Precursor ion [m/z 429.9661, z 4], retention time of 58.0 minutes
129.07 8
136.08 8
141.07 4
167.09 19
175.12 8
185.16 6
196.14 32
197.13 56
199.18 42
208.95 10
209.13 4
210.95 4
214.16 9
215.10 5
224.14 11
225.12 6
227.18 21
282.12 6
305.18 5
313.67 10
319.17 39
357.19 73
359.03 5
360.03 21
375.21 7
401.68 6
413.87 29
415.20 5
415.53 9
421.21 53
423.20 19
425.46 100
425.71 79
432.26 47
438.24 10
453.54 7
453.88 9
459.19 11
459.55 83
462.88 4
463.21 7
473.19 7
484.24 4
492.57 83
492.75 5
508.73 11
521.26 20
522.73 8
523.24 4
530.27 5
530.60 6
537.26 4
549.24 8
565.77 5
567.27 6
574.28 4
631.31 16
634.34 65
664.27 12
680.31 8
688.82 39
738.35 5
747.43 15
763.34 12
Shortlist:
1. QLVDNYRDSH(+57.02)LGSR (favoured)
2. QLVDNYRD(+57.02)SHLGSR (outside chance)
Identified fragments under the best match: {"136.08": "immonium Y", "175.12": "y1", "214.16": "a2", "215.10": "internal VD", "224.14": "b2-H2O", "225.12": "b2-NH3", "282.12": "internal SH(+57.02)", "313.67": "y5^2+", "319.17": "y3", "357.19": "y6^2+", "421.21": "y10^3+", "425.46": "precursor-H2O^4+", "425.71": "precursor-NH3^4+", "432.26": "y4", "438.24": "b4-H2O", "459.55": "y11^3+", "484.24": "y8-NH3^2+", "492.57": "y12^3+", "492.75": "y8^2+", "530.27": "y13^3+", "530.60": "y13^3+ 13C", "537.26": "b9-H2O^2+", "549.24": "internal DNYR", "565.77": "y9-NH3^2+", "574.28": "y9^2+", "631.31": "y10^2+", "680.31": "y11-NH3^2+", "688.82": "y11^2+", "738.35": "y12^2+"}

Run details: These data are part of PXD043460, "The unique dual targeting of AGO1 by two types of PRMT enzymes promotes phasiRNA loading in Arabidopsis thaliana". The sample under study is from Arabidopsis thaliana. The study examines arginine methylation of the Arabidopsis silencing effector AGO1 and the PRMT enzymes responsible. An AGO1 protein band excised from SDS-PAGE was digested and analysed by LC-MS/MS to map symmetric and asymmetric arginine dimethylation sites. Experimental condition: extract: in-gel trypsin digest. The peptides result from digestion with trypsin. Which instrument? Q Exactive.